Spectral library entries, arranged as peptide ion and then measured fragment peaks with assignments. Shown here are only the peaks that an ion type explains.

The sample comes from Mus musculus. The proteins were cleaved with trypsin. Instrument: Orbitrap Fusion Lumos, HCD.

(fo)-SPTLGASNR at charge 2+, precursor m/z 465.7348
158.091	1	y1-NH3
171.112	4	LG internal
175.118	5	y1
181.096	3	PT-H2O internal
185.091	7	a2
195.075	3	b2-H2O
199.107	2	PT internal
213.086	8	b2
272.134	3	y2-NH3
286.138	9	a3
289.160	1	y2
296.123	45	b3-H2O
314.133	14	b3
350.688	1	y7-H2O²⁺
359.165	3	y3-NH3
376.192	7	y3
408.220	1	y8²⁺
409.206	6	b4-H2O
430.202	1	y4-NH3
447.229	11	y4
484.238	1	b5
486.239	2	y5-H2O
487.224	5	y5-NH3
504.250	100	y5
600.307	1	y6-NH3
617.333	28	y6
700.368	1	y7-H2O
718.379	14	y7
Certainty: strong, 90%